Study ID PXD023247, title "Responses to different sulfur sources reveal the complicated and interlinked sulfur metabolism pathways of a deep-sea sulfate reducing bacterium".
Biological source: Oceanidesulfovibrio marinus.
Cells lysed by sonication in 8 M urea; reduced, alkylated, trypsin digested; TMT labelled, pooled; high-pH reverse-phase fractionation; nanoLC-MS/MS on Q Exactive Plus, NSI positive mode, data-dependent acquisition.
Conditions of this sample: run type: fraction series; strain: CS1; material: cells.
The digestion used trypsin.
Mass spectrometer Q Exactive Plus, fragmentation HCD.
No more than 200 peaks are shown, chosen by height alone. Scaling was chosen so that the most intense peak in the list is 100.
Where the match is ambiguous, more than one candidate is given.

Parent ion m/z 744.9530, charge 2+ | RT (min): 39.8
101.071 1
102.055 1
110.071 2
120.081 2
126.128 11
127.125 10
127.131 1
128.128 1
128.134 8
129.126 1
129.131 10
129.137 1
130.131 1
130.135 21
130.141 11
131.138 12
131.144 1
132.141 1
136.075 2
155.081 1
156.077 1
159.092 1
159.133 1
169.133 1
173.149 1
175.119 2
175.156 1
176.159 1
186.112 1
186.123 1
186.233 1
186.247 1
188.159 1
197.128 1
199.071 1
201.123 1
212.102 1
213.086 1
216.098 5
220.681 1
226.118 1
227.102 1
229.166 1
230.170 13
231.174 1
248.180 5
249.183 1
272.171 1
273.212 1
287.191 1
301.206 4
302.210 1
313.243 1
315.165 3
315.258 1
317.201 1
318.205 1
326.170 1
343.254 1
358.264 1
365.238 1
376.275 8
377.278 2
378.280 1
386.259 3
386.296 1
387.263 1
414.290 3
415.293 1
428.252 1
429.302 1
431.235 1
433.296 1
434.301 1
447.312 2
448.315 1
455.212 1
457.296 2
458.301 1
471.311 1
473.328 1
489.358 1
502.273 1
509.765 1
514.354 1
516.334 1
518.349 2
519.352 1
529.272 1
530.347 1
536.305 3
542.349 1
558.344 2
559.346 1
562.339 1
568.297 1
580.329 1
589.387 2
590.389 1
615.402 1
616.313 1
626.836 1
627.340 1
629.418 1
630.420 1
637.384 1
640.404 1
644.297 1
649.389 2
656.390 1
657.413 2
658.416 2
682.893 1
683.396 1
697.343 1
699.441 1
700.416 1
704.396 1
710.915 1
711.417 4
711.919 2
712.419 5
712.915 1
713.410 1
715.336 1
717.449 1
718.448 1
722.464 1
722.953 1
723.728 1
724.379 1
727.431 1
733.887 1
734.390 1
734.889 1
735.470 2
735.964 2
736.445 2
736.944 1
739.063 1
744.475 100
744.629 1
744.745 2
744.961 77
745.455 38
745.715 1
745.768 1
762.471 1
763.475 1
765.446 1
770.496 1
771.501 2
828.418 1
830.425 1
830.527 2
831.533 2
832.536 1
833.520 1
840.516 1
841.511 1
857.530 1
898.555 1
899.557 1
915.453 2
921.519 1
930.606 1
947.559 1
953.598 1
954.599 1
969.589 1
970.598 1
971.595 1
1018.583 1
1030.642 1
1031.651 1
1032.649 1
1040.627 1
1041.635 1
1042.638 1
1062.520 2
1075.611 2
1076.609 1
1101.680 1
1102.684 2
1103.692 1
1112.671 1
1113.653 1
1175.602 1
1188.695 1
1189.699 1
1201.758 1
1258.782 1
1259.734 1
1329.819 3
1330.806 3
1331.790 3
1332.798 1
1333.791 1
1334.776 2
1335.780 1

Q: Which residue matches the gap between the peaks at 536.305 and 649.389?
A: Here the gap is 113.084, a match for leucine or isoleucine (L/I) with its residue mass of 113.084.

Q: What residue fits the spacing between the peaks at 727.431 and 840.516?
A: The difference is 113.085, which corresponds to leucine or isoleucine (L/I), residue mass 113.084.

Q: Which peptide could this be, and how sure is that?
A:
1. [TMT6plex]-AIGANALLC[Carbamidomethyl]K[TMT6plex] - confident

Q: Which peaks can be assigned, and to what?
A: tag reporter 126.13; tag reporter 127.13; tag reporter 127.13; tag reporter 128.13; tag reporter 128.13; tag reporter 129.13; tag reporter 129.13; tag reporter 129.14; tag reporter 130.13; tag reporter 130.14; tag reporter 130.14; tag reporter 131.14; tag reporter 131.14; tag reporter iso1 132.14; whole tag 230.17; whole tag iso1 231.17; a1 273.21; b1 301.21; b1 iso1 302.21; y1-H2O 358.26; y1 376.28; y1 iso1 377.28; y1 iso2 378.28; a2 386.30; b2 414.29; b2 iso1 415.29; b3 471.31; a4 514.35; y2 536.31; b4 542.35; y3 649.39; b5 656.39; b6 727.43; y4 762.47; y4 iso1 763.48; b7 840.52; b7 iso1 841.51; y6 947.56; b8 953.60; b8 iso1 954.60; y7 1018.58; y8 1075.61; y8 iso1 1076.61; y9 1188.70; y9 iso1 1189.70
Another precursor seems to contribute: [TMT6plex]-GVATVLQAAAK[TMT6plex] (2+, m/z 743.97): b2 386.26; y2 447.31; b3 457.30; y3 518.35; b4 558.34; y4 589.39; b5 657.41; y5 717.45; b6 770.50; y6 830.53; b7 898.56; b8 969.59; y8 1030.64; b9 1040.63; y9 1101.68